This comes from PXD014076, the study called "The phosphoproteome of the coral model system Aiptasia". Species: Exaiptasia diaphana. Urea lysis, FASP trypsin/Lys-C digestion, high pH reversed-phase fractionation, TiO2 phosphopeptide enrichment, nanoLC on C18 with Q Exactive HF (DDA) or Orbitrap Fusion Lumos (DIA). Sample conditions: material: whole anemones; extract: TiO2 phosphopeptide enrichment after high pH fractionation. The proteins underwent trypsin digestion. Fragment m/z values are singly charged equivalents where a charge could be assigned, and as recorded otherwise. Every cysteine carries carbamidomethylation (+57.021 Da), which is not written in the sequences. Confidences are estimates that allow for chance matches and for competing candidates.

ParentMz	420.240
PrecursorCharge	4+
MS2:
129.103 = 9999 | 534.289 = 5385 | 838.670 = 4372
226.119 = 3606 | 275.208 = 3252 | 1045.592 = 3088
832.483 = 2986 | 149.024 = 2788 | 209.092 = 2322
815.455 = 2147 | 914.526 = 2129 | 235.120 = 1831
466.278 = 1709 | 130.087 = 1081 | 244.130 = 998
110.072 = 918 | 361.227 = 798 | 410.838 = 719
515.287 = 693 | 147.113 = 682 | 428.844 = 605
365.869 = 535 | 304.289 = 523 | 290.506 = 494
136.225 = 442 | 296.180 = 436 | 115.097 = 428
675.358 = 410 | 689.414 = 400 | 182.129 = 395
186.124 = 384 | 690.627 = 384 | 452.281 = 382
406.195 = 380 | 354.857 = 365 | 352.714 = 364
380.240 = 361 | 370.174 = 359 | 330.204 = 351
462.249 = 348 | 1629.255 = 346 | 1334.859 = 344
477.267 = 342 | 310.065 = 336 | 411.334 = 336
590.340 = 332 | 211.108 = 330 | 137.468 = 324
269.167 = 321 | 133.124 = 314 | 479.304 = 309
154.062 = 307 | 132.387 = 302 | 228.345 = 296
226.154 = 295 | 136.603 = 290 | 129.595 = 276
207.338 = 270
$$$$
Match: NKKPHVQVNVGSDKK
Estimated confidence: 99%
Molecular formula: C72H124N24O22 | Explained intensity: 64% | From protein: Uncharacterized protein (A0A913YB00) | Taxon: Exaiptasia diaphana | Neutral mass: 1676.931 Da | Residues whose order the peaks leave open: N1-K3, P4-V6, S12-D13
Peak annotations:
129.103	y(1)-H2O
534.289	y(5)
226.119	b(2)-NH3
275.208	y(2)
1045.592	b(9)
832.483	b(7)
815.455	b(7)-NH3
914.526	b(8)-NH3
235.120	int. PH
466.278	b(8)++
130.087	y(1)-NH3
244.130	int. DK
110.072	H immonium
147.113	y(1)
675.358	int. PHVQVN
186.124	b(3)++
352.714	b(6)++
462.249	int. PHVQ
477.267	y(4)
226.154	int. KP
129.595	y(2)-NH3++